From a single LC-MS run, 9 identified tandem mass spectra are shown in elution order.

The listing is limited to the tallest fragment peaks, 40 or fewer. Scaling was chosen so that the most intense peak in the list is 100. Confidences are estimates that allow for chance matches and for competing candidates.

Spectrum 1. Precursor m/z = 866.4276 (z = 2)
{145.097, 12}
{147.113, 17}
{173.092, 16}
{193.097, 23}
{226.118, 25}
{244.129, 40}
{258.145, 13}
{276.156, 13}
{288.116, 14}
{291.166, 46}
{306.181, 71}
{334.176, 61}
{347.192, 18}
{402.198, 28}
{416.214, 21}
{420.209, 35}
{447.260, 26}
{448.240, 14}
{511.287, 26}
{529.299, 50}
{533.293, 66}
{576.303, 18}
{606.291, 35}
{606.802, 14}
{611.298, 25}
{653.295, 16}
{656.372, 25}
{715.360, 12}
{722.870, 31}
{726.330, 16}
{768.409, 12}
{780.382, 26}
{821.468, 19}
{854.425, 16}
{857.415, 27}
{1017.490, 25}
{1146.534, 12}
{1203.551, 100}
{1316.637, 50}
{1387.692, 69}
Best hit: TADKLGEYKDYTAEK - 0.99
Fragment assignments: a2 (145.097), y1 (147.113), b2 (173.092), DK internal (244.129), y2-H2O (258.145), y2 (276.156), b3 (288.116), y3 (347.192), b4 (416.214), y4 (448.240), b5-H2O (511.287), b5 (529.299), y5 (611.298), b7 (715.360), y12²⁺ (722.870), y6 (726.330), y13²⁺ (780.382), y7 (854.425), precursor-H2O²⁺ (857.415), y8 (1017.490), y9 (1146.534), y10 (1203.551), y11 (1316.637)

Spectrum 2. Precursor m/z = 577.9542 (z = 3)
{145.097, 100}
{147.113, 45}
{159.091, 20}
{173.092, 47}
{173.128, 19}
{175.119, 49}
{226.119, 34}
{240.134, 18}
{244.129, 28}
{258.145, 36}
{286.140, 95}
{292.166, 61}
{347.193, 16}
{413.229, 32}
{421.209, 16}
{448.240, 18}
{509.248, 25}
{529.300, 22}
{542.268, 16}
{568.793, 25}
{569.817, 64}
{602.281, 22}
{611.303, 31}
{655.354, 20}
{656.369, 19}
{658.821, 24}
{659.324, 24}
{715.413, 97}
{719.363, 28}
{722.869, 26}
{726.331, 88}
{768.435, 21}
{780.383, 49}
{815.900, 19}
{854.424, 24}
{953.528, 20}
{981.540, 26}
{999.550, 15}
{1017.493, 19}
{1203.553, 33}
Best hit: TADKLGEYKDYTAEK - 0.98
Fragment assignments: a2 (145.097), y1 (147.113), b2 (173.092), DK internal (244.129), y2-H2O (258.145), YK internal (292.166), y3 (347.193), EYK internal (421.209), y4 (448.240), y8²⁺ (509.248), b5 (529.300), y10²⁺ (602.281), y5 (611.303), y11²⁺ (658.821), y11²⁺ isotope (659.324), y12²⁺ (722.869), y6 (726.331), y13²⁺ (780.383), y14²⁺ (815.900), y7 (854.424), y8 (1017.493), y10 (1203.553)

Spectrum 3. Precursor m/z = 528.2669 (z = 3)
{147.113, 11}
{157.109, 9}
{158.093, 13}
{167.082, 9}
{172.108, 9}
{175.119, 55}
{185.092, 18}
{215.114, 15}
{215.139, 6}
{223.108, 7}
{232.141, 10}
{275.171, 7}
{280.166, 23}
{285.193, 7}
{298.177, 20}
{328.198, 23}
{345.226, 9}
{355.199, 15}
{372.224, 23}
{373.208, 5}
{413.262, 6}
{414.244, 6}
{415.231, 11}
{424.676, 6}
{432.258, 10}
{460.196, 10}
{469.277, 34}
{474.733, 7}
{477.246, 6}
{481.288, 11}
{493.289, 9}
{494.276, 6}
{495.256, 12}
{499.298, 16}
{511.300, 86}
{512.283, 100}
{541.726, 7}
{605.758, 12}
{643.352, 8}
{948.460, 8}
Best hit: HQADVC(cam)HAYQLLK - 0.90
Fragment assignments: y1 (147.113), b7²⁺ (424.676), b8²⁺ (460.196), b9²⁺ (541.726), b10²⁺ (605.758)

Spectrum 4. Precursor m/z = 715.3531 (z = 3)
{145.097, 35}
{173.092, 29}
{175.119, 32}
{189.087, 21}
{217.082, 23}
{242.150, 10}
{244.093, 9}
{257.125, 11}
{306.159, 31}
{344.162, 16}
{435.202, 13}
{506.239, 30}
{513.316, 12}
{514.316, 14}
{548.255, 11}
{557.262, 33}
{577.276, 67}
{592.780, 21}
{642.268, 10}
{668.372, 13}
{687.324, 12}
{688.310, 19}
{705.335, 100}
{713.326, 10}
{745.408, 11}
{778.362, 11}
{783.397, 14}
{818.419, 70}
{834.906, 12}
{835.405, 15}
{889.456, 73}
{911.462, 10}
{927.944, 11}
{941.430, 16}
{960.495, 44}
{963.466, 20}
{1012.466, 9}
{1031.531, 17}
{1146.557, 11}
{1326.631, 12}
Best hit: TAGNKPVDQSDAAAIQAAEMR - 0.99
Fragment assignments: a2 (145.097), b2 (173.092), y1 (175.119), IQ internal (242.150), DQ internal (244.093), y2 (306.159), y3 (435.202), y4 (506.239), b11-H2O²⁺ (548.255), b11²⁺ (557.262), y5 (577.276), b12²⁺ (592.780), b7 (668.372), y6-H2O (687.324), y6-NH3 (688.310), y6 (705.335), b8 (783.397), y7 (818.419), y8 (889.456), b9 (911.462), y9 (960.495), y10 (1031.531), y11 (1146.557), b14 (1326.631)

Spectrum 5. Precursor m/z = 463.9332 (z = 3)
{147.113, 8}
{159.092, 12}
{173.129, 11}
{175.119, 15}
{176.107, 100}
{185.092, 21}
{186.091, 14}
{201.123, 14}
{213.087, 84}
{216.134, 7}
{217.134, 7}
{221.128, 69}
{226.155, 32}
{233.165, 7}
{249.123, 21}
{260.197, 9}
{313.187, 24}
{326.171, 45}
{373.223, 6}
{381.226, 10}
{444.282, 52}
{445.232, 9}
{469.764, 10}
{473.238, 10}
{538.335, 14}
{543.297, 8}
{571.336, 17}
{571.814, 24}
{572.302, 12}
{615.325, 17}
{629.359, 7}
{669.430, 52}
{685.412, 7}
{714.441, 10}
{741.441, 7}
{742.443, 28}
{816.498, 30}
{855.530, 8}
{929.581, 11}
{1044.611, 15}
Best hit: FTPDIFPKPSKL - 0.99
Fragment assignments: a2 (221.128), b2 (249.123), y2 (260.197), KPS internal (313.187), PDI internal (326.171), FPK internal (373.223), y10³⁺ (381.226), y4 (444.282), PDIF internal (473.238), PKPSK internal (538.335), y10²⁺ (571.336), y6 (669.430), y7 (816.498), y8 (929.581), y9 (1044.611)

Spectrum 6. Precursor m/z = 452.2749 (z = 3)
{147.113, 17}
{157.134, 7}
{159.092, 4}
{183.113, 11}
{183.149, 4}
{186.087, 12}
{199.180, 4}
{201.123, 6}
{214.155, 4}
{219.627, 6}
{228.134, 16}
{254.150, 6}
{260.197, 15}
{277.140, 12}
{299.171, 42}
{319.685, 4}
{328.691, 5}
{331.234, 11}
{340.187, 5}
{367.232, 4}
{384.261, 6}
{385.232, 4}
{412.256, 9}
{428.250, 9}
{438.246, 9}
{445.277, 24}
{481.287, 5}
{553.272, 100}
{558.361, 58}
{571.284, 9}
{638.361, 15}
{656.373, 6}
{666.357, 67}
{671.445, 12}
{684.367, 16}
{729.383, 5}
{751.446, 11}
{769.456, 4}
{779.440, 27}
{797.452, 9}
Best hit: EGIRDLILNAIK - 0.99
Fragment assignments: y1 (147.113), NA internal (186.087), b4-H2O²⁺ (219.627), LN internal (228.134), y2 (260.197), b5-H2O²⁺ (277.140), LNA internal (299.171), y3 (331.234), ILNA internal (412.256), y4-NH3 (428.250), b4-H2O (438.246), y4 (445.277), b5-H2O (553.272), y5 (558.361), b5 (571.284), a6 (656.373), b6-H2O (666.357), y6 (671.445), b6 (684.367), a7 (769.456), b7-H2O (779.440), b7 (797.452)

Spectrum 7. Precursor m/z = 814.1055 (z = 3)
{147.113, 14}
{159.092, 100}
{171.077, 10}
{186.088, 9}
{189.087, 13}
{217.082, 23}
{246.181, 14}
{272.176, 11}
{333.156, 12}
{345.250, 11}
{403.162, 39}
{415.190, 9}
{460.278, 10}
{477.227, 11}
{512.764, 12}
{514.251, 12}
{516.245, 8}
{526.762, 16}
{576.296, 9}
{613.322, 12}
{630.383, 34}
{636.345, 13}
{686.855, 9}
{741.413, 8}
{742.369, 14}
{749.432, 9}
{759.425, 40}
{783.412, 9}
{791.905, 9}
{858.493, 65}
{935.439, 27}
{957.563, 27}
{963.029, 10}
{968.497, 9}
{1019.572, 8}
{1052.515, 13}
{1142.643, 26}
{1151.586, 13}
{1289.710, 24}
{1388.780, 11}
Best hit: TDWLDGKHVVFGQVVEGLDVVK - 0.99
Fragment assignments: y1 (147.113), imm(W) (159.092), GQ internal (186.088), a2 (189.087), b2 (217.082), y2 (246.181), FGQ internal (333.156), y3 (345.250), b3 (403.162), y4 (460.278), b8²⁺ (477.227), b4 (516.245), b9²⁺ (526.762), b10²⁺ (576.296), y6 (630.383), y7-H2O (741.413), b13²⁺ (742.369), y7 (759.425), b14²⁺ (791.905), y8 (858.493), b8-H2O (935.439), y9 (957.563), y18²⁺ (963.029), y19²⁺ (1019.572), b9 (1052.515), y11 (1142.643), b10 (1151.586), y12 (1289.710), y13 (1388.780)

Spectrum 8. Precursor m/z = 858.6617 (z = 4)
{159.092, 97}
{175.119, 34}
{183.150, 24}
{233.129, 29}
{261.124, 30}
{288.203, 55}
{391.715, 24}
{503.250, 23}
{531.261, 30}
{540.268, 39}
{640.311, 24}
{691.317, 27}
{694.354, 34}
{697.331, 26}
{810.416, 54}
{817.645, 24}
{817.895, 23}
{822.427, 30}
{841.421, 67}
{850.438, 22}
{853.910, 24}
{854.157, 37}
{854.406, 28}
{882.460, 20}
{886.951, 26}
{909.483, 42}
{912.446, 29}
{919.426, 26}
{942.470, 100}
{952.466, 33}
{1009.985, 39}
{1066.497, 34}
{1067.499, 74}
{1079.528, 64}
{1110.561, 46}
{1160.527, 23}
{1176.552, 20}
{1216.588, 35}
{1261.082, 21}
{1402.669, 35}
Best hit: YPIEHGVVSNW(ox)DDMEKIWHHTFYNELR - 0.85; alternatively YPIEH(ox)GVVSNWDDMEKIWHHTFYNELR - 0.05
Fragment assignments (first sequence): imm(W) (159.092), y1 (175.119), a2 (233.129), b2 (261.124), y2 (288.203), b4 (503.250), y8-H2O²⁺ (531.261), y8²⁺ (540.268), b5 (640.311), y5 (694.354), b6 (697.331), y12²⁺ (822.427), y6 (841.421), precursor-H2O⁴⁺ (854.157), precursor-NH3⁴⁺ (854.406), y13²⁺ (886.951), y7 (942.470), y14²⁺ (952.466), y15²⁺ (1009.985), y16²⁺ (1067.499), y8 (1079.528), y9 (1216.588), y10 (1402.669)

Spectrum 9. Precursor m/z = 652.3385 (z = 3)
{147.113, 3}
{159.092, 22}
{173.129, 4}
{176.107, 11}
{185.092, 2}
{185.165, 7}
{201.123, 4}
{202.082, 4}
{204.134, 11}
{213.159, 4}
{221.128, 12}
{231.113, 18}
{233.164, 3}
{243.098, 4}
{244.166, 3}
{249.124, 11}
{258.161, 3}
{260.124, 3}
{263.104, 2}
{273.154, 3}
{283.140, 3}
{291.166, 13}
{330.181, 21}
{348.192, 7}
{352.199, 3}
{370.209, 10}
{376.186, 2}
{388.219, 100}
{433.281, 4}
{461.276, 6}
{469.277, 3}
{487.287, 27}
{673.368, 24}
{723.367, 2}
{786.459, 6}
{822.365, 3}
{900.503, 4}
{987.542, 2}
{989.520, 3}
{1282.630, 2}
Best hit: FTVIFDTGSSNLWVPSGK - 0.99
Fragment assignments: y1 (147.113), imm(W) (159.092), TV-CO internal (173.129), PS internal (185.092), VI-CO internal (185.165), TV internal (201.123), SN internal (202.082), y2 (204.134), VI internal (213.159), a2 (221.128), b2-H2O (231.113), b2 (249.124), FD internal (263.104), y3-H2O (273.154), y3 (291.166), b3-H2O (330.181), b3 (348.192), y4-H2O (370.209), IFD internal (376.186), y4 (388.219), a4 (433.281), b4 (461.276), y5-H2O (469.277), y5 (487.287), y6 (673.368), b6 (723.367), b12 (1282.630)

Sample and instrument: Sample from Arabidopsis thaliana. Sample conditions: strain: Columbia-0; material: germinating seeds; genotype: wild type; extract: total protein, chloroform/methanol precipitation, tryptic digest. Proteins were cut into peptides with trypsin. The spectra come from Q Exactive HF, and fragmentation was by HCD.